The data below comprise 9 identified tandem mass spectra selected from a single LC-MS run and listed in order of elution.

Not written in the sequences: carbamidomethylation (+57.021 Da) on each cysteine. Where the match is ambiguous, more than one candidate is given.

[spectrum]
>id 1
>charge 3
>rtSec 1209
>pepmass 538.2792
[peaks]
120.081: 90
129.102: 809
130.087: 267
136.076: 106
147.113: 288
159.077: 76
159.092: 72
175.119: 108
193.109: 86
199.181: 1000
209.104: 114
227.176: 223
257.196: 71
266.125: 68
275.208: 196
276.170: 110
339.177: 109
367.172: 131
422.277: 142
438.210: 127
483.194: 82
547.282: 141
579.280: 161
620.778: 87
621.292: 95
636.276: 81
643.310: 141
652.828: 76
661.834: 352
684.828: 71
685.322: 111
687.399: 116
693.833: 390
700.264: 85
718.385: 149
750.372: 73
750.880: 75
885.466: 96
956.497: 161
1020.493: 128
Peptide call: LLTGAHAM[+15.9949]DQHFKK
Conf.: secure, 99%
Modifications: oxidation on M8
Organism: Trichuris suis
Identified fragments: 147.113 -> y1; 275.208 -> y2; 422.277 -> y3; 687.399 -> y5; 1020.493 -> y8; 579.280 -> y9++; 643.310 -> y11++; 693.833 -> y12++; 750.372 -> y13++; 227.176 -> b2; 129.102 -> y1-H2O; 130.087 -> y1-NH3; 257.196 -> y2-H2O; 956.497 -> y8-CH4SO; 547.282 -> y9-CH4SO++; 661.834 -> y12-CH4SO++; 684.828 -> y12-H2O++; 685.322 -> y12-NH3++; 199.181 -> a2; 159.077 -> TG internal; 209.104 -> AH internal; 266.125 -> QH internal; 276.170 -> FK internal; 367.172 -> TGAH internal; 120.081 -> immonium F; 750.880 -> y13++ iso1

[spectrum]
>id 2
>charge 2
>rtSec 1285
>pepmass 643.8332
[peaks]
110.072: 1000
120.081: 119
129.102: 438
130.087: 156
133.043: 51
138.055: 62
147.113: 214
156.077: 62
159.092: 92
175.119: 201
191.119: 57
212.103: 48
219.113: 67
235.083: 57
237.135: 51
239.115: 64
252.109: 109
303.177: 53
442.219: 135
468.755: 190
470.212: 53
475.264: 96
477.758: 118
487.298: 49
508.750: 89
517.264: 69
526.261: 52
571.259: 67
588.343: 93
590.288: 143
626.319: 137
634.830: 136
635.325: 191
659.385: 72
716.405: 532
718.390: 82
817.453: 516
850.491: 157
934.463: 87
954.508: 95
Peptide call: FANHTGATAIAGR
Conf.: secure, 99%
Modifications: none
Identified fragments: 175.119 -> y1; 303.177 -> y3; 487.298 -> y5; 588.343 -> y6; 659.385 -> y7; 716.405 -> y8; 817.453 -> y9; 954.508 -> y10; 477.758 -> y10++; 219.113 -> b2; 470.212 -> b4; 571.259 -> b5; 468.755 -> y10-H2O++; 191.119 -> a2; 442.219 -> a4; 634.830 -> p-H2O++; 635.325 -> p-NH3++; 239.115 -> HT internal; 252.109 -> NH internal; 110.072 -> immonium H; 120.081 -> immonium F

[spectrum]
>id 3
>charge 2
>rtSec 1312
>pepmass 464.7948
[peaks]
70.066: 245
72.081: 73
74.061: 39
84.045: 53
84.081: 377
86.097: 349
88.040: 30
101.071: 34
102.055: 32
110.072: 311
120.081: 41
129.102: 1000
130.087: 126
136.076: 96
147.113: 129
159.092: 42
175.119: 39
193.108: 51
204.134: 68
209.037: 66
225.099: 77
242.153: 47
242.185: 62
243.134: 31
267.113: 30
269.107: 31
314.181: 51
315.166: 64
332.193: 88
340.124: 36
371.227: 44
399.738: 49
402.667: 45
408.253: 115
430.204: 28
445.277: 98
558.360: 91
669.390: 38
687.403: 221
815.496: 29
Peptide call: LKEILQGK
Conf.: secure, 99%
Modifications: none
Organism: Trichuris suis
Identified fragments: 147.113 -> y1; 204.134 -> y2; 332.193 -> y3; 445.277 -> y4; 558.360 -> y5; 687.403 -> y6; 815.496 -> y7; 408.253 -> y7++; 242.185 -> b2; 371.227 -> b3; 129.102 -> y1-H2O; 130.087 -> y1-NH3; 314.181 -> y3-H2O; 315.166 -> y3-NH3; 669.390 -> y6-H2O; 399.738 -> y7-NH3++; 84.045 -> immonium E-H2O; 84.081 -> immonium K-NH3; 86.097 -> immonium L/I; 101.071 -> immonium Q; 102.055 -> immonium E

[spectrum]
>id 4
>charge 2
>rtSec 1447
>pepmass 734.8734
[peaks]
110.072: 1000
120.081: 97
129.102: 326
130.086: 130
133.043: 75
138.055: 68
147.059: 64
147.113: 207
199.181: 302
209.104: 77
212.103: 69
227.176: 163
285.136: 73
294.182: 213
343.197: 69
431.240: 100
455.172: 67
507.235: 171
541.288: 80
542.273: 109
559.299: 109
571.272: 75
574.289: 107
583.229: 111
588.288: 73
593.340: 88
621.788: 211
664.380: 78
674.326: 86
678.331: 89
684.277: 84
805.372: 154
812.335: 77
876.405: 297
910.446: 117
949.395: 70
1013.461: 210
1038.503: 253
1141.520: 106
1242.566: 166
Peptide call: LLTGAHAMDQHFK
Conf.: secure, 99%
Modifications: none
Organism: Trichuris suis
Identified fragments: 147.113 -> y1; 294.182 -> y2; 431.240 -> y3; 559.299 -> y4; 674.326 -> y5; 805.372 -> y6; 876.405 -> y7; 1013.461 -> y8; 507.235 -> y8++; 1141.520 -> y10; 1242.566 -> y11; 621.788 -> y11++; 678.331 -> y12++; 227.176 -> b2; 593.340 -> b6; 664.380 -> b7; 910.446 -> b9; 1038.503 -> b10; 588.288 -> b11++; 129.102 -> y1-H2O; 130.086 -> y1-NH3; 541.288 -> y4-H2O; 542.273 -> y4-NH3; 199.181 -> a2; 209.104 -> AH internal; 285.136 -> HF internal; 343.197 -> LTGA internal; 455.172 -> HAMD internal; 110.072 -> immonium H; 120.081 -> immonium F

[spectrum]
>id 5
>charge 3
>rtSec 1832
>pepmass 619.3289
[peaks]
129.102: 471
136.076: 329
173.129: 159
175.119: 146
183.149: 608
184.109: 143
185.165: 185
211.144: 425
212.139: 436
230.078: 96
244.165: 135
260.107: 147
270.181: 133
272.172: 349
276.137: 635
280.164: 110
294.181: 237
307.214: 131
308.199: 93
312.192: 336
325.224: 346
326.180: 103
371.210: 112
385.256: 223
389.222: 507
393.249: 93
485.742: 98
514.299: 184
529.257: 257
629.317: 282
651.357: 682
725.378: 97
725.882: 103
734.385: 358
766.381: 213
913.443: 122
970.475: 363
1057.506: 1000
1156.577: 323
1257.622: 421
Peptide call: M[+15.9949]KLPLTVSGFDHEIPR
Conf.: secure, 99%
Modifications: oxidation on M1
Organism: Trichuris suis
Identified fragments: 175.119 -> y1; 272.172 -> y2; 385.256 -> y3; 514.299 -> y4; 651.357 -> y5; 326.180 -> y5++; 766.381 -> y6; 970.475 -> y8; 485.742 -> y8++; 1057.506 -> y9; 529.257 -> y9++; 1156.577 -> y10; 1257.622 -> y11; 629.317 -> y11++; 734.385 -> y13++; 276.137 -> b2; 389.222 -> b3; 725.378 -> y13-H2O++; 212.139 -> b2-CH4SO; 325.224 -> b3-CH4SO; 371.210 -> b3-H2O; 183.149 -> LP-CO internal; 211.144 -> LP internal; 294.181 -> PLT-H2O internal; 312.192 -> PLT internal; 725.882 -> y13-H2O++ iso1

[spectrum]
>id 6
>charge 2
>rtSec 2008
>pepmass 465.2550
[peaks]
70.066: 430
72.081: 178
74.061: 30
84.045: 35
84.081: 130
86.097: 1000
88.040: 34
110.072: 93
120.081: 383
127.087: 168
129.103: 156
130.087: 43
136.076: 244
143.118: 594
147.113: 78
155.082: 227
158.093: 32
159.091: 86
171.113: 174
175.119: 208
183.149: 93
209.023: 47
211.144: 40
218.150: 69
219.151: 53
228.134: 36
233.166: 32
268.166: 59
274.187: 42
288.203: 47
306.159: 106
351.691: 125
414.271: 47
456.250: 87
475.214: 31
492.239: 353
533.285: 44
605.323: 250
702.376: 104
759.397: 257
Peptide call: GLGPLWMR
Conf.: secure, 99%
Modifications: none
Identified fragments: 175.119 -> y1; 306.159 -> y2; 492.239 -> y3; 605.323 -> y4; 702.376 -> y5; 351.691 -> y5++; 759.397 -> y6; 171.113 -> b2; 228.134 -> b3; 158.093 -> y1-NH3; 475.214 -> y3-NH3; 143.118 -> a2; 456.250 -> p-H2O++; 127.087 -> GP-CO internal; 155.082 -> GP internal; 183.149 -> PL-CO internal; 211.144 -> PL internal; 268.166 -> LGP internal; 70.066 -> immonium P; 86.097 -> immonium L/I; 159.091 -> immonium W

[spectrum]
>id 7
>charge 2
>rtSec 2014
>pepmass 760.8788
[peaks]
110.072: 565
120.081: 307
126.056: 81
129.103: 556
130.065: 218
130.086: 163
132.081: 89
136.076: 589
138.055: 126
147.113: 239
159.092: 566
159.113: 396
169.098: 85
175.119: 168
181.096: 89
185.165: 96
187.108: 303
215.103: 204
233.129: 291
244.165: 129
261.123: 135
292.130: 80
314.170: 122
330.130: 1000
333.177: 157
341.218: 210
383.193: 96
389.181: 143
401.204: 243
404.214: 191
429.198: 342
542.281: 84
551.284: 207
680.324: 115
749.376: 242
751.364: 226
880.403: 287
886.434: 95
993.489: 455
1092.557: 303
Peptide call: VDDVVLEAEFAGEK
Conf.: secure, 99%
Modifications: none
Organism: Trichuris suis
Identified fragments: 147.113 -> y1; 333.177 -> y3; 404.214 -> y4; 551.284 -> y5; 680.324 -> y6; 751.364 -> y7; 880.403 -> y8; 993.489 -> y9; 1092.557 -> y10; 215.103 -> b2; 330.130 -> b3; 429.198 -> b4; 129.103 -> y1-H2O; 130.086 -> y1-NH3; 187.108 -> a2; 401.204 -> a4; 314.170 -> DVV internal; 120.081 -> immonium F

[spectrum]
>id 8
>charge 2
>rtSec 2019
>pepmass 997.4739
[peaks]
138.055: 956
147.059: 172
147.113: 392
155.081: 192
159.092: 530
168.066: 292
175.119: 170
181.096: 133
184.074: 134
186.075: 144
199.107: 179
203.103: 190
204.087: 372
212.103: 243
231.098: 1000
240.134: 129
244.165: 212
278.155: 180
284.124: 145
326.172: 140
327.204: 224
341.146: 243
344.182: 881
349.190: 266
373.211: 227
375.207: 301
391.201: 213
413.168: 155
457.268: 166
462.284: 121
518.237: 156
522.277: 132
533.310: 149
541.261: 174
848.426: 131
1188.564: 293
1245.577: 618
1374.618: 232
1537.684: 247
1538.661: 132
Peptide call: TELLYEGPQDDEAAIAMK
Conf.: secure, 99%
Modifications: none
Organism: Trichuris suis
Identified fragments: 147.113 -> y1; 278.155 -> y2; 349.190 -> y3; 533.310 -> y5; 848.426 -> y8; 1188.564 -> y11; 1245.577 -> y12; 1374.618 -> y13; 1537.684 -> y14; 231.098 -> b2; 344.182 -> b3; 457.268 -> b4; 326.172 -> b3-H2O; 203.103 -> a2; 155.081 -> GP internal; 284.124 -> EGP internal; 327.204 -> AAIA internal; 341.146 -> PQD internal

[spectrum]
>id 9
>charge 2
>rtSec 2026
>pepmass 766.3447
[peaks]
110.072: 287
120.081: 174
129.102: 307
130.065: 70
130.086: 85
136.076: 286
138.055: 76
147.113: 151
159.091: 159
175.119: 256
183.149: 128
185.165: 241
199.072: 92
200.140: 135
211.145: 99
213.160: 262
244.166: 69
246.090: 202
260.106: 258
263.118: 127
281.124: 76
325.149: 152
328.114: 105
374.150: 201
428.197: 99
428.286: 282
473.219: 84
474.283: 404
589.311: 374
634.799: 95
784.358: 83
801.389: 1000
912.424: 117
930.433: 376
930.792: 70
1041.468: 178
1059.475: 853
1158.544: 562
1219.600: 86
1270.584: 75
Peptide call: GGMQVEEPDDWLR
Conf.: secure, 99%
Modifications: none
Identified fragments: 175.119 -> y1; 474.283 -> y3; 589.311 -> y4; 801.389 -> y6; 930.433 -> y7; 1059.475 -> y8; 1158.544 -> y9; 246.090 -> b3; 374.150 -> b4; 473.219 -> b5; 784.358 -> y6-NH3; 912.424 -> y7-H2O; 1041.468 -> y8-H2O; 634.799 -> y10-H2O++; 260.106 -> MQ internal; 328.114 -> PDD internal; 159.091 -> immonium W

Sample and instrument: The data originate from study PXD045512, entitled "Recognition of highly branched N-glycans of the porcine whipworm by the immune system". The sample comes from Trichuris suis. The peptides result from digestion with trypsin. Which instrument? Q Exactive.